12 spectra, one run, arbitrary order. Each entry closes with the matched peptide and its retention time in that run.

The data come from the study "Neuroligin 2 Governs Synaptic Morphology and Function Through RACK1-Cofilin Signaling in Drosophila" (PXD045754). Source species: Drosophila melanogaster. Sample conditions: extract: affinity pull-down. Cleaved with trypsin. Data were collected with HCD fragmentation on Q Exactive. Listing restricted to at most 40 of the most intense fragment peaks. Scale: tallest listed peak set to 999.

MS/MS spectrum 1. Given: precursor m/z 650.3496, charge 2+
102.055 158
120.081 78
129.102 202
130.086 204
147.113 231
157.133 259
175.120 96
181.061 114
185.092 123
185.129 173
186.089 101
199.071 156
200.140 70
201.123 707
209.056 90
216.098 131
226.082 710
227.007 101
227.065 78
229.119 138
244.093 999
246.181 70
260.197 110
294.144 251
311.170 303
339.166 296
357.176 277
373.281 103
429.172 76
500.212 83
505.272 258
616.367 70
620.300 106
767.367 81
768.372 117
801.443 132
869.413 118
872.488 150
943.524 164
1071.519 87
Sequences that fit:
- ENIAAGQNELLK, probability 99%
Marked peaks: {"a1": 102.055, "y1-H2O": 129.102, "y1-NH3": 130.086, "y1": 147.113, "internal-IA-CO": 157.133, "internal-IA": 185.129, "internal-GQ": 186.089, "a2": 216.098, "b2-H2O": 226.082, "b2-NH3": 227.065, "b2": 244.093, "y2": 260.197, "b3-H2O": 339.166, "b3": 357.176, "y3": 373.281, "internal-GQNE": 429.172, "y5": 616.367, "y7": 801.443, "y8": 872.488, "y9": 943.524}
tR = 38.9 min

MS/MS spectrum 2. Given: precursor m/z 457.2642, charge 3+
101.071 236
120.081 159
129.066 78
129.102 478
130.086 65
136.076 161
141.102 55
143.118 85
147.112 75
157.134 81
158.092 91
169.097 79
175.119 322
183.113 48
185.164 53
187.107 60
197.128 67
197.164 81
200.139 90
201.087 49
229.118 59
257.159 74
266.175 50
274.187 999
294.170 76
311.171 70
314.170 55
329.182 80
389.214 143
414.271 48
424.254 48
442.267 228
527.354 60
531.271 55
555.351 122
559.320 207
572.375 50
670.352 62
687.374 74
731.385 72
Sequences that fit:
- KAELLQQGIDVR, probability 99%
Marked peaks: {"imm(Q)": 101.071, "y1-NH3": 158.092, "y1": 175.119, "b2-NH3": 183.113, "b2": 200.139, "internal-AE": 201.087, "internal-ID": 229.118, "y2-NH3": 257.159, "y2": 274.187, "b3-H2O": 311.171, "internal-AEL": 314.170, "b3": 329.182, "y3": 389.214, "a4": 414.271, "b4-H2O": 424.254, "b4": 442.267, "a5": 527.354, "b5": 555.351, "y5": 559.320, "y6-NH3": 670.352, "y6": 687.374}
tR = 42.2 min

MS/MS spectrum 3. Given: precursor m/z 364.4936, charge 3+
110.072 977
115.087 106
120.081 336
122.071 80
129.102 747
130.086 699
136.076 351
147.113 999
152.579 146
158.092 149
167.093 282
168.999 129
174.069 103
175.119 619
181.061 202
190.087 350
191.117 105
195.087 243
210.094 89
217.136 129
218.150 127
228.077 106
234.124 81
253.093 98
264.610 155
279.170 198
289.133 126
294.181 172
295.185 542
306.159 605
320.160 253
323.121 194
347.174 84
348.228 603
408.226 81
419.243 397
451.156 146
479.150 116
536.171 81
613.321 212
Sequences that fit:
- [Gln->pyro-Glu]-QDDHGHIMR, probability 99%
Marked peaks: {"imm(H)": 110.072, "y1-NH3": 158.092, "y1": 175.119, "y2-NH3": 289.133, "y2": 306.159, "y3": 419.243, "a4": 451.156, "b4": 479.150, "b5": 536.171, "y5": 613.321}
tR = 16.9 min

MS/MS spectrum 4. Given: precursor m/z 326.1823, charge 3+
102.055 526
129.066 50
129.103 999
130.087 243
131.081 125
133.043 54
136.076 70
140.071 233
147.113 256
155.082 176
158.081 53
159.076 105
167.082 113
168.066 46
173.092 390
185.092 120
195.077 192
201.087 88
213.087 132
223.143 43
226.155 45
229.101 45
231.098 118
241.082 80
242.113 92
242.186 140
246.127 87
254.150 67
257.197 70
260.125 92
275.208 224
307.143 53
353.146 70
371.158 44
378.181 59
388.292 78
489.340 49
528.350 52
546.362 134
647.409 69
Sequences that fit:
- AEETGTLKK, probability 99%
Marked peaks: {"imm(E)": 102.055, "y1-H2O": 129.103, "y1-NH3": 130.087, "y1": 147.113, "a2": 173.092, "b2": 201.087, "internal-TGT-H2O": 242.113, "y2-H2O": 257.197, "internal-TGT": 260.125, "y2": 275.208, "y3": 388.292, "y4": 489.340, "y5-H2O": 528.350, "y5": 546.362, "y6": 647.409}
tR = 10.7 min

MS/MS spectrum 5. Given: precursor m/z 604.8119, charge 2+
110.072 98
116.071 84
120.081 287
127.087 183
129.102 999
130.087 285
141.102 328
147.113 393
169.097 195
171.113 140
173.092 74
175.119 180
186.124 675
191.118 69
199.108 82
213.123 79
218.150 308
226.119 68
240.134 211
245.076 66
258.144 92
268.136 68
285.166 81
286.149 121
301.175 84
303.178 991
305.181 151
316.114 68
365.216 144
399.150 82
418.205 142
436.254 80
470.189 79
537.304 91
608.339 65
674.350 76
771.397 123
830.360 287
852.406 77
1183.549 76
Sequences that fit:
- KEVDEATAFAK, probability 99%
Marked peaks: {"imm(F)": 120.081, "y1-H2O": 129.102, "y1-NH3": 130.087, "y1": 147.113, "y2": 218.150, "b2-H2O": 240.134, "b2": 258.144, "internal-DEA": 316.114, "y3": 365.216, "y4": 436.254, "y5": 537.304, "y6": 608.339, "y8": 852.406}
tR = 28.7 min

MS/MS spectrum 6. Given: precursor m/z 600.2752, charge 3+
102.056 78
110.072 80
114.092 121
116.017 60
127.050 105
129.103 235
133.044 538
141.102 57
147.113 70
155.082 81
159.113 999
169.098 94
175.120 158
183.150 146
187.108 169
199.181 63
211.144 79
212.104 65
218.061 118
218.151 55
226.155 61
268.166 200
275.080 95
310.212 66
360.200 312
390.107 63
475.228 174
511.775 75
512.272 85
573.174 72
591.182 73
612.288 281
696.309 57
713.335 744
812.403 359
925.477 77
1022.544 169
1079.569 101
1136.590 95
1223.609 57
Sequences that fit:
- SVC[Carbamidomethyl]GGDSGGPLVTHDNAR, probability 99%
Marked peaks: {"imm(H)": 110.072, "imm(C(cam))": 133.044, "internal-GP": 155.082, "a2": 159.113, "b2-H2O": 169.098, "y1": 175.120, "internal-PL-CO": 183.150, "b2": 187.108, "internal-PL": 211.144, "internal-GGP": 212.104, "internal-C[Carbamidomethyl]G": 218.061, "internal-GPL": 268.166, "internal-C[Carbamidomethyl]GG": 275.080, "internal-PLV": 310.212, "y3": 360.200, "internal-C[Carbamidomethyl]GGD": 390.107, "y4": 475.228, "y9^2": 511.775, "y9^2 isotope": 512.272, "y5": 612.288, "y6-NH3": 696.309, "y6": 713.335, "y7": 812.403, "y8": 925.477, "y9": 1022.544, "y10": 1079.569, "y11": 1136.590, "y12": 1223.609}
tR = 26.5 min

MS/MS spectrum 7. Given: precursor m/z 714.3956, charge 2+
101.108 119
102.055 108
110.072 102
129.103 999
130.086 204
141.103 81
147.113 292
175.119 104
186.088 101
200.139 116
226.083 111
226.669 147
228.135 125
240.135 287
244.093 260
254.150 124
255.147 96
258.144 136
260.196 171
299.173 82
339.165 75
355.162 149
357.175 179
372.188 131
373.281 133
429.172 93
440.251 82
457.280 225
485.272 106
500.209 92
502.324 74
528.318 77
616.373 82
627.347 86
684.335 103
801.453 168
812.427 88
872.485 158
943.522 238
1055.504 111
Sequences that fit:
- KENIAAGQNELLK, probability 99%
Marked peaks: {"a1": 101.108, "imm(E)": 102.055, "y1-H2O": 129.103, "y1-NH3": 130.086, "y1": 147.113, "internal-GQ": 186.088, "internal-NI-CO": 200.139, "internal-EN-H2O": 226.083, "internal-NI": 228.135, "b2-H2O": 240.135, "internal-EN": 244.093, "b2": 258.144, "y2": 260.196, "internal-NIA": 299.173, "internal-ENI-H2O": 339.165, "b3-NH3": 355.162, "internal-ENI": 357.175, "b3": 372.188, "y3": 373.281, "internal-GQNE": 429.172, "a4": 457.280, "b4": 485.272, "y4": 502.324, "y5": 616.373, "b6": 627.347, "y7": 801.453, "b8": 812.427, "y8": 872.485, "y9": 943.522, "b10": 1055.504}
tR = 34.9 min

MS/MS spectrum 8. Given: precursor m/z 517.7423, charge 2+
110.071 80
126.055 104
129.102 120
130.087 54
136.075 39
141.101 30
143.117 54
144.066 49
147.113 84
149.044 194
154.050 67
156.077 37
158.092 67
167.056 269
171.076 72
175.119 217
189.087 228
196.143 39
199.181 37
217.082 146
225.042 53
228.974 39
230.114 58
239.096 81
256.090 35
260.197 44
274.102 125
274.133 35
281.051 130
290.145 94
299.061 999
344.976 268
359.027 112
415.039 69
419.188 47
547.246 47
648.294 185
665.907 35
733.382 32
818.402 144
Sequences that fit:
- SEGLTQEDR, probability 99%
Marked peaks: {"y1-NH3": 158.092, "y1": 175.119, "a2": 189.087, "b2": 217.082, "b3-H2O": 256.090, "b3": 274.102, "y2": 290.145, "y3": 419.188, "y4": 547.246, "y5": 648.294, "y7": 818.402}
tR = 15.8 min

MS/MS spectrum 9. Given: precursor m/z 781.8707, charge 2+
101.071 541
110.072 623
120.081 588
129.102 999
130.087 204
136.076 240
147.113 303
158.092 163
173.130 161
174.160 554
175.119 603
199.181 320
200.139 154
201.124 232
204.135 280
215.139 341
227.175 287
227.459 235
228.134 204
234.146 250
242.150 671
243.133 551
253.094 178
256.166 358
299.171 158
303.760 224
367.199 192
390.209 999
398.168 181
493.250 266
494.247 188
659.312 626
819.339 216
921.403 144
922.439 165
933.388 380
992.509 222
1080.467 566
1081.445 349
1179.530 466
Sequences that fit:
- AAIQVFNC[Carbamidomethyl]PGDSGAR, probability 99%
Marked peaks: {"imm(Q)": 101.071, "imm(F)": 120.081, "y1-NH3": 158.092, "y1": 175.119, "b3": 256.166, "b4-NH3": 367.199, "y4": 390.209, "y7": 659.312, "y8": 819.339, "y9": 933.388, "y10": 1080.467, "y11": 1179.530}
tR = 41.4 min

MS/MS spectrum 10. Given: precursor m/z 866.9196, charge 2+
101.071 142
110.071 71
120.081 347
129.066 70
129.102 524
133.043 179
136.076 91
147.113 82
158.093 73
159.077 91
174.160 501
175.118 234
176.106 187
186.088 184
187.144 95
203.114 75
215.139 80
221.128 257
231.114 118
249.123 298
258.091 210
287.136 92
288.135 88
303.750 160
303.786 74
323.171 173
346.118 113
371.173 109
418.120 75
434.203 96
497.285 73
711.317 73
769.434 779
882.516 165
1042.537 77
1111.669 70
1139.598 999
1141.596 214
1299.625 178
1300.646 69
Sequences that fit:
- FTGQC[Carbamidomethyl]PC[Carbamidomethyl]LPNVQGVR, probability 99%
Marked peaks: {"imm(Q)": 101.071, "imm(F)": 120.081, "imm(C(cam))": 133.043, "y1-NH3": 158.093, "internal-TG": 159.077, "y1": 175.118, "internal-GQ": 186.088, "a2": 221.128, "b2-H2O": 231.114, "b2": 249.123, "internal-C[Carbamidomethyl]P": 258.091, "internal-TGQ": 287.136, "b3-H2O": 288.135, "internal-GQC[Carbamidomethyl]": 346.118, "internal-PC[Carbamidomethyl]L": 371.173, "internal-C[Carbamidomethyl]PC[Carbamidomethyl]": 418.120, "b4": 434.203, "y7": 769.434, "y8": 882.516, "y9": 1042.537, "y10": 1139.598, "y11": 1299.625}
tR = 43.4 min

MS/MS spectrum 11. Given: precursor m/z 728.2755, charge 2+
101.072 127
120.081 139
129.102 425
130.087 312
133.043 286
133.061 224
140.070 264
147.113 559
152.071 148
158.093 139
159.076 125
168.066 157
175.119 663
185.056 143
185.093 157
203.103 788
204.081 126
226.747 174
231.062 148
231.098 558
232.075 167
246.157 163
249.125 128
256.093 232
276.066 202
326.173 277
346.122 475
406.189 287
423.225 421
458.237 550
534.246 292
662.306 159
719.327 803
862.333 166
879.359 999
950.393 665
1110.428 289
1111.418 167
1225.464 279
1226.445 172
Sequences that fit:
- TEDC[Carbamidomethyl]AC[Carbamidomethyl]GQQC[Carbamidomethyl]AR, probability 99%
Marked peaks: {"imm(Q)": 101.072, "imm(C(cam))": 133.043, "y1-NH3": 158.093, "y1": 175.119, "a2": 203.103, "internal-C[Carbamidomethyl]A-CO": 204.081, "b2": 231.098, "internal-C[Carbamidomethyl]A": 232.075, "y2": 246.157, "internal-DC[Carbamidomethyl]": 276.066, "b3": 346.122, "y3": 406.189, "y4": 534.246, "y5": 662.306, "y6": 719.327, "y7-NH3": 862.333, "y7": 879.359, "y8": 950.393, "y9": 1110.428, "y10": 1225.464}
tR = 10.2 min

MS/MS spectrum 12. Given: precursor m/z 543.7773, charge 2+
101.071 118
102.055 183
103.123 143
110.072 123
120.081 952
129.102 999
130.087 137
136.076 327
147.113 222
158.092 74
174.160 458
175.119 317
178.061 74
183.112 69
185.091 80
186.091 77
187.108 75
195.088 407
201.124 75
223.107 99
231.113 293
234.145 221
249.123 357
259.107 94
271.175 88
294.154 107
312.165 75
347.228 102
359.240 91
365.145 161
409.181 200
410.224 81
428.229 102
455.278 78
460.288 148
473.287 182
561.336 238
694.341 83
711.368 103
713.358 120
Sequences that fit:
- EFVNSYLSK, probability 99%
Marked peaks: {"a1": 102.055, "imm(F)": 120.081, "y1-H2O": 129.102, "y1-NH3": 130.087, "imm(Y)": 136.076, "y1": 147.113, "y2": 234.145, "a2": 249.123, "b2-H2O": 259.107, "y3": 347.228, "internal-NSY": 365.145, "y6-NH3": 694.341, "y6": 711.368}
Likely also present: GHVDPGEDDFTTALR/3 at m/z 543.92, with y1 175.119, b2 195.088, b3 294.154, y3 359.240, b4 409.181, y4 460.288, y5 561.336
tR = 43.1 min